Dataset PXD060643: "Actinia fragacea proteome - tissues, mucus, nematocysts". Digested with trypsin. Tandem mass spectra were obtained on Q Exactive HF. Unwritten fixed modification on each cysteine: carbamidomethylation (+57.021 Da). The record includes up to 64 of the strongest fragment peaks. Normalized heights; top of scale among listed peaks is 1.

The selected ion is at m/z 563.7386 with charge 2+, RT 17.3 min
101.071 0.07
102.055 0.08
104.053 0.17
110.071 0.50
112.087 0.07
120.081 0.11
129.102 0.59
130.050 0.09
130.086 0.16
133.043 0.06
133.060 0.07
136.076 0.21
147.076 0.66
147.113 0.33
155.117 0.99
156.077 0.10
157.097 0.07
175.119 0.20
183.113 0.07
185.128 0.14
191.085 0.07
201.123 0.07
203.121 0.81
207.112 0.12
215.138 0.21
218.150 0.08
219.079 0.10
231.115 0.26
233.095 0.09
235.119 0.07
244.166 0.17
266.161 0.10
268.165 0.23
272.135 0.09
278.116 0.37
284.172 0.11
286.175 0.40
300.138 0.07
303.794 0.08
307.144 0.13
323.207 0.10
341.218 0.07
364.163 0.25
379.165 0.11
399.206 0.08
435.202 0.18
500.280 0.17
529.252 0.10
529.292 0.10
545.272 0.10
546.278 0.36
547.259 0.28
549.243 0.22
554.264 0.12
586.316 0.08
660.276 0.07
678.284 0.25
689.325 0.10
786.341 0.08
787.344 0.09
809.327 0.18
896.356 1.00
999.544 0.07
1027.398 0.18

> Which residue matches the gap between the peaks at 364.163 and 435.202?
Between the peaks lies a gap of 71.039, matching alanine (A), for which the residue mass is 71.037.

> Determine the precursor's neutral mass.
M = (m/z − 1.00728) × 2 = 1125.463 Da.

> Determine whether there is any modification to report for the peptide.
None.

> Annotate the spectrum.
imm E (102.055); imm M (104.053); y1-H2O (129.102); y1-NH3 (130.086); imm C(cam) (133.043); y1 (147.113); a2 (203.121); b2 (231.115); b3-H2O (300.138); y2 (307.144); y3 (364.163); y4 (435.202); y5 (549.243); y6-H2O (660.276); y6 (678.284); y7 (809.327); y8 (896.356); y9 (1027.398)

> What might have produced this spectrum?
VMSMENAGCK [99%]

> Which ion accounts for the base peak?
The m/z 896.356 peak is y8, meaning the last 8 residues (SMENAGCK), charge 1+.

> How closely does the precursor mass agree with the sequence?
+0.9 ppm, based on a calculated m/z of 563.7381.

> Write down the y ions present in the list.
y1, y2, y3, y4, y5, y6, y7, y8 and y9.

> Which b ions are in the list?
b2.